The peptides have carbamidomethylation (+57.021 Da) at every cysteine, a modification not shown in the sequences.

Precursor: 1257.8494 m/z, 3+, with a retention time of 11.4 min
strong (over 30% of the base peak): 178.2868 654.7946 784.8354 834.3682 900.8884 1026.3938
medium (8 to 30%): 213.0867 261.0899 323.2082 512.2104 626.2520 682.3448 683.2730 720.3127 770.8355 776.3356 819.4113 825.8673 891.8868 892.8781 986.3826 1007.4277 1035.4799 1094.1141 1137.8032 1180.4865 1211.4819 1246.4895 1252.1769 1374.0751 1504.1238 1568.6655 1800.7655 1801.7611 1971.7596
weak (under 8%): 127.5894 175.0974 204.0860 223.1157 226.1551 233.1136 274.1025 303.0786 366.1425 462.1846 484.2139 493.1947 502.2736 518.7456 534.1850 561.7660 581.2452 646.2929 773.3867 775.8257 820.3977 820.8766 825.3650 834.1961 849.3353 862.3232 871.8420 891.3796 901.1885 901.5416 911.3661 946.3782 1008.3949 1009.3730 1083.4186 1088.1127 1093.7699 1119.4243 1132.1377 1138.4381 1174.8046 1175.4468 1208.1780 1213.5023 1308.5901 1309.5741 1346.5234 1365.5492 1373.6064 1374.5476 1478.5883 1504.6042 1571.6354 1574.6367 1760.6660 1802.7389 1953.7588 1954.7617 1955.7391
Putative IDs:
- TGSEHNGPMDGQSGSETSPDPPKGSSQHTDSGEMEVD, good, 90%
Mods: none
Theoretical neutral mass: 3770.5180 Da
Mass error: +2.2 ppm
Share of listed intensity explained: 38%
Cleavages seen: 11 of 36
Protein's organism: Mus musculus
Neutral mass: 3770.526 Da
Assigned peaks: 233.1136 [y2], 274.1025 [GSE internal], 323.2082 [PPK internal], 484.2139 [a5], 493.1947 [y4], 512.2104 [b5], 626.2520 [b6], 683.2730 [b7], 891.8868 [y17-H2O^2], 900.8884 [y17^2], 911.3661 [b9], 986.3826 [b20^2], 1009.3730 [b10-NH3], 1026.3938 [b10], 1083.4186 [b11], 1119.4243 [y10], 1211.4819 [b12], 1252.1769 [parent-NH3^3], 1800.7655 [y17], 1801.7611 [y17+i], 1953.7588 [b20-H2O], 1954.7617 [b20-H2O+i], 1971.7596 [b20]

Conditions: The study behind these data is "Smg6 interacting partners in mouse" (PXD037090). Species: Mus musculus. Recorded for this sample: material: chromatoid body from testis; genotype: Smg6 germ-cell conditional knockout (Ngn3-Cre); extract: DDX4 immunoprecipitation (chromatoid body isolation). Protease: trypsin. MS/MS on LTQ Orbitrap Elite, fragmentation by HCD.